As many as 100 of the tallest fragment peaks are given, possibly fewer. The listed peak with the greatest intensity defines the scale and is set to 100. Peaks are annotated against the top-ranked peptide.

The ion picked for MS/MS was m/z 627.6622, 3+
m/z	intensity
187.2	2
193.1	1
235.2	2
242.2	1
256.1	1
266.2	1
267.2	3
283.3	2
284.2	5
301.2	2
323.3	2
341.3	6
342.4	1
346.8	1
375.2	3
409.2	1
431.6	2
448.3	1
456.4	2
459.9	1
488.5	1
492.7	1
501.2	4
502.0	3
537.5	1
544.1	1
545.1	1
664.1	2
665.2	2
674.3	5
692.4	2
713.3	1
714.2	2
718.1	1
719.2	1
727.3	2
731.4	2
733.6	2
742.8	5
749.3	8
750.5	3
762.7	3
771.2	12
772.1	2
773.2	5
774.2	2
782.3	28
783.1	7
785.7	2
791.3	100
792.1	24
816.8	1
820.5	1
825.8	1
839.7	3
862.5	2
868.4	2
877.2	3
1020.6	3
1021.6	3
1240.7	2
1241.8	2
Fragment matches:
341.3  y3 +HGK
692.4  y6 +HVD
749.3  y7 +G
1020.6  y10 +GTI
742.8  y14(2+)
791.3  y15(2+) +P
301.2  b2 +NK[Carboxymethyl]
664.1  b12(2+)
771.2  b14(2+) +VD
839.7  b15(2+) +H
868.4  b16(2+) +G
782.3  y15-H2O(2+)
284.2  b2-NH3
1021.6  y10 13C
Proposed peptide: NK[Carboxymethyl]PHVNIGTIGHVDHGK - fair
Neutral mass: 1879.965 Da

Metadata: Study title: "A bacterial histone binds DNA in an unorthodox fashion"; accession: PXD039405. Proteins were cut into peptides with trypsin. Ion dissociation was performed by CID. The fragment scans are low resolution (about ±0.5 m/z).